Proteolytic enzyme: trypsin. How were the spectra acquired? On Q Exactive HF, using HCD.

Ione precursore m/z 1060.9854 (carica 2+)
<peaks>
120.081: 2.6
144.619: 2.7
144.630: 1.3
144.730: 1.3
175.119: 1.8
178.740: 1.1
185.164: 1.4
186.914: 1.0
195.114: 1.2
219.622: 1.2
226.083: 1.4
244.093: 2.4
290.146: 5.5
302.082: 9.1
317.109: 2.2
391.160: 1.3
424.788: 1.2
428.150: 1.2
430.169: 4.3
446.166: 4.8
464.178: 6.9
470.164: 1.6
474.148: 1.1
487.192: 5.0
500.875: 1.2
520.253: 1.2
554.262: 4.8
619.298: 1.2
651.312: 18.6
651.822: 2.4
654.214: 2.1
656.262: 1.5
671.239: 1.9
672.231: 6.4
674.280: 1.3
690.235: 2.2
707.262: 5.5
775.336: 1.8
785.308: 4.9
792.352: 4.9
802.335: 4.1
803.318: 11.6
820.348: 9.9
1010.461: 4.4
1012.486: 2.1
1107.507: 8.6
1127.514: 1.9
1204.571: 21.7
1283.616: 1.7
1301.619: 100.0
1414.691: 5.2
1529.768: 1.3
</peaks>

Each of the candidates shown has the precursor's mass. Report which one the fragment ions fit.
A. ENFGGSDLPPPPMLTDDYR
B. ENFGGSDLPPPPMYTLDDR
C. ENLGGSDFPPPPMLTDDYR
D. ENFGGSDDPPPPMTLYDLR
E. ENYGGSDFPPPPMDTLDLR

Result: B, ENFGGSDLPPPPMYTLDDR. The counts of b and y ions that match are 12 for A, 14 for B, 9 for C, 5 for D and 3 for E.

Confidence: 99%
Assigned peaks: {"y1": 175.119, "y2": 290.146, "y5": 619.298, "y8": 1010.461, "y9": 1107.507, "y9(2+)": 554.262, "y10": 1204.571, "y11": 1301.619, "y11(2+)": 651.312, "y12": 1414.691, "b2": 244.093, "b3": 391.160, "b7": 707.262, "b8": 820.348, "y11-H2O": 1283.616, "b2-H2O": 226.083, "b4-H2O": 430.169, "b5-H2O": 487.192, "b7-NH3": 690.235, "b8-H2O": 802.335, "b8-NH3": 803.318, "a8": 792.352, "int. PP": 195.114, "int. GGSD": 317.109, "immonium F": 120.081}